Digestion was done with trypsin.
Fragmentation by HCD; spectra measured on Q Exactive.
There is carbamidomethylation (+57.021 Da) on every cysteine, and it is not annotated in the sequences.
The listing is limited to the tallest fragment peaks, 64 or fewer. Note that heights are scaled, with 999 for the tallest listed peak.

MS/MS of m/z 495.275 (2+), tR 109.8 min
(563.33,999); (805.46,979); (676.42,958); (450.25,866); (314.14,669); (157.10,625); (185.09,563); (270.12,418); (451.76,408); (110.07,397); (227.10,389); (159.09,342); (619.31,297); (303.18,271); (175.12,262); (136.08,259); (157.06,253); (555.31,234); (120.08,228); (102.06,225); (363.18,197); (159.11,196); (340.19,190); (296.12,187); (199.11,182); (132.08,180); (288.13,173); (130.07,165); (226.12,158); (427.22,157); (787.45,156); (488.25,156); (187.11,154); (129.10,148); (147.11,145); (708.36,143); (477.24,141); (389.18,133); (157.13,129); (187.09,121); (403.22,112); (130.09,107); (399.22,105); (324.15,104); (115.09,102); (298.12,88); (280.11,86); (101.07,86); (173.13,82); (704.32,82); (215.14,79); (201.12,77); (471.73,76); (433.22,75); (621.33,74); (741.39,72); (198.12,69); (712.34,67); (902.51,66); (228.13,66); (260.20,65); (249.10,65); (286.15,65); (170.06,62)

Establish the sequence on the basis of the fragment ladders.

Taking the precursor at m/z 495.275 with its charge of 2+, we get a neutral mass of 988.535 Da.

The y ions, taken from the C-terminus, build up from water plus a proton (19.018):
y1 175.12: +156.10 = R
y(n) 303.18: +128.06 = a gap consistent with Q, or A + G
y(n) 450.25: +147.07 = F
y(n) 563.33: +113.08 = L/I
y(n) 676.42: +113.09 = L/I
y(n) 805.46: +129.04 = E
y(n) 902.51: +97.05 = P
Intact peptide (MH+) less the final y ion: 87.03 = S

From a start of one proton (1.007), the b ions read from the N-terminal end:
b2 185.09: +184.08 = a gap consistent with P + S
b3 314.14: +129.05 = E
b4 427.22: +113.08 = L/I

Putting the steps together: SPELLF[128.06 Da]R. This is not a full sequence. Mass does not tell L from I, so L stands for either.

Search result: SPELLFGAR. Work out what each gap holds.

128.06 = GA (calculated 128.059)
Peptide mass: 988.534 Da (calculated).

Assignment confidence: 99%
Annotated peaks:
175.12  y1
303.18  y3
450.25  y4
563.33  y5
676.42  y6
805.46  y7
902.51  y8
451.76  y8++
185.09  b2
314.14  b3
427.22  b4
286.15  y3-NH3
433.22  y4-NH3
787.45  y7-H2O
296.12  b3-H2O
157.10  a2
399.22  a4
199.11  int. PE-CO
227.10  int. PE
340.19  int. PEL
102.06  immonium E
120.08  immonium F